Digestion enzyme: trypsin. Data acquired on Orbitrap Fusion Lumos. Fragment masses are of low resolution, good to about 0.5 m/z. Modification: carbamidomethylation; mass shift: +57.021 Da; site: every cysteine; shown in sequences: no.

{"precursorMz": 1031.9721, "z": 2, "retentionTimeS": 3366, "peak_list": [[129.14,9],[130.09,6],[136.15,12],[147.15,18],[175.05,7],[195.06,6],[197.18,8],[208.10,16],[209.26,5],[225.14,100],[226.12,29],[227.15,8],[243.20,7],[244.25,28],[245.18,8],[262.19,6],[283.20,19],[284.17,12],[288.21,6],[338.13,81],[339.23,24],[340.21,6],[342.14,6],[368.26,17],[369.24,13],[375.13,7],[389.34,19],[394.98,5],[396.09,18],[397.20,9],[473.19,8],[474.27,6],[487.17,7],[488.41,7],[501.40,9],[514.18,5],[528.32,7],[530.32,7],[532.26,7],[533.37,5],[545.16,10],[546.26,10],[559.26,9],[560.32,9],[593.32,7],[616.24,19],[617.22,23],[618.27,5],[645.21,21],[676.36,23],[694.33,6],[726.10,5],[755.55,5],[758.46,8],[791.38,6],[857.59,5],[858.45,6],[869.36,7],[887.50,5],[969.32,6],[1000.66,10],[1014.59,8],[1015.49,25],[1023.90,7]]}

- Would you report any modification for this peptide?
  The answer is no.

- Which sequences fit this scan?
  SHLYDPTTQYYTGEYPK (prob. 99%)

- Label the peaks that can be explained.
  147.15 y1 +K
244.25 y2 +P
593.32 y5 +GEY
694.33 y6 +T
857.59 y7 +Y
225.14 b2 +SH
338.13 b3 +L
501.40 b4 +Y
616.24 b5 +D
129.14 y1-H2O
389.34 y3-H2O
197.18 a2
473.19 a4
887.50 a8
1015.49 a9
136.15 Y immonium

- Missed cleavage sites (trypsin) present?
  None present.

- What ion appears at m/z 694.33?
  Assignment for m/z 694.33: y6, i.e. the last 6 residues (TGEYPK), charge 1+.